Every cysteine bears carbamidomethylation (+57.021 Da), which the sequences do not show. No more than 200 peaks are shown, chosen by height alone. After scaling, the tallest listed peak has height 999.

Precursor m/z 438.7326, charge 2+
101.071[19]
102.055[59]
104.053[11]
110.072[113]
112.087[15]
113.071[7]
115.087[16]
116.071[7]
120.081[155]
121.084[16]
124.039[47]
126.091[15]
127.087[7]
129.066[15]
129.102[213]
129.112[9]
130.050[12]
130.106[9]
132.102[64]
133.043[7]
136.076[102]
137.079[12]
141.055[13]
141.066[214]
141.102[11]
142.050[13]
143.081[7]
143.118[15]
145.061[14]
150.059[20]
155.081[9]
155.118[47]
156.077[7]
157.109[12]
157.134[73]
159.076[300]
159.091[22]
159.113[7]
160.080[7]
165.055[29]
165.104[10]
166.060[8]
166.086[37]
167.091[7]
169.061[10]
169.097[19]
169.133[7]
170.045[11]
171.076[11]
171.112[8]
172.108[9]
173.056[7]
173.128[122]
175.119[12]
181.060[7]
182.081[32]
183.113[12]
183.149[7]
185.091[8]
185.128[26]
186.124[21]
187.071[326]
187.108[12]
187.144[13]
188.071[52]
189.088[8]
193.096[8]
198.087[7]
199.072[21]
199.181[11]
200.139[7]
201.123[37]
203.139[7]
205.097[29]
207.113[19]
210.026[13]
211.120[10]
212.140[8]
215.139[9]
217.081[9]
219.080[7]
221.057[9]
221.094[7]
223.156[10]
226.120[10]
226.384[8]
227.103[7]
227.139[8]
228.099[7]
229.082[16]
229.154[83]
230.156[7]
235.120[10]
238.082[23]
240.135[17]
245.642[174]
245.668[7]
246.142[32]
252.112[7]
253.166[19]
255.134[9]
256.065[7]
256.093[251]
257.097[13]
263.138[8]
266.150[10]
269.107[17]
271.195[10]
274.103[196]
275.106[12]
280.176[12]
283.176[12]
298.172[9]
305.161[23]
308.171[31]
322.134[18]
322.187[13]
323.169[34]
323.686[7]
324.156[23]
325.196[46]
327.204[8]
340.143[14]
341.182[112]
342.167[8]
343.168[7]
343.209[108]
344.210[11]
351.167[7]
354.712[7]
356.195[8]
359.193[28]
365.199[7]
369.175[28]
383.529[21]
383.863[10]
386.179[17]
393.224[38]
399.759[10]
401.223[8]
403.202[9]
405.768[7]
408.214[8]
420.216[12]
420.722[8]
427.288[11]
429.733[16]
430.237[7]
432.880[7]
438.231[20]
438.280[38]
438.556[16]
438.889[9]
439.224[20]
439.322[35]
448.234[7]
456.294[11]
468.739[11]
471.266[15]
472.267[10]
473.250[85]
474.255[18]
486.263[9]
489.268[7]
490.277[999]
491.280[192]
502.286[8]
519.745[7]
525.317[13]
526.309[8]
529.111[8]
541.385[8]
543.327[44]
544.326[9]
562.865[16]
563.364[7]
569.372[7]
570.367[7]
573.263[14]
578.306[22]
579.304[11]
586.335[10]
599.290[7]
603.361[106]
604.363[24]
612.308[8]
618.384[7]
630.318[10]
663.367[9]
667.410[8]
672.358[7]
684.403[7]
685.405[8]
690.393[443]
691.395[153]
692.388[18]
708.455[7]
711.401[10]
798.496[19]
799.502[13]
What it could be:
- GESLPARF - 99%
Modifications: none
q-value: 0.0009
Protein match: NAD-dependent protein deacetylase sirtuin-2 (SIRT2, Q8IXJ6)
Protein's organism: Homo sapiens
Observed mass: 875.451 Da
Explained peaks:
- 102.06: Imm-E
- 112.09: Imm-R-NH3
- 120.08: Imm-F
- 121.08: Imm-F M+1
- 129.11: Imm-R
- 141.10: PA-CO internal
- 159.08: a2
- 160.08: a2 M+1
- 166.09: y1
- 167.09: y1 M+1
- 169.06: b2-H2O
- 169.10: PA internal
- 173.13: SL-CO internal
- 183.11: SL-H2O internal
- 187.07: b2
- 189.09: ES-CO internal
- 199.07: ES-H2O internal
- 201.12: SL internal
- 217.08: ES internal
- 245.64: y4 2+
- 246.14: y4 2+ M+1
- 256.09: b3-H2O
- 257.10: b3-H2O M+1
- 274.10: b3
- 275.11: b3 M+1
- 305.16: y2-NH3
- 322.19: y2
- 325.20: PAR internal
- 356.20: b7 2+
- 369.18: b4-H2O
- 393.22: y3
- 438.28: LPAR internal
- 472.27: y4-H2O
- 473.25: y4-NH3
- 474.26: y4-NH3 M+1
- 490.28: y4
- 491.28: y4 M+1
- 586.34: y5-NH3
- 603.36: y5
- 604.36: y5 M+1
- 690.39: y6
- 691.40: y6 M+1

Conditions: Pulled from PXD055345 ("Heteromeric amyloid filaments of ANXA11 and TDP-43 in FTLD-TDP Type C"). The analysed material came from Homo sapiens. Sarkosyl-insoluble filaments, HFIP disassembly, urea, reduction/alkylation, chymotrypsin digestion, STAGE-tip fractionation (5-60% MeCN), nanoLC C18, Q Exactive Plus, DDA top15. Experimental condition: material: prefrontal cortex, sarkosyl-insoluble filament extract; clinical group: FTLD-TDP type C; extract: sarkosyl-insoluble, chymotrypsin digest; fraction: 2. Proteins were proteolysed with chymotrypsin. Instrument = Q Exactive Plus; fragmentation = HCD.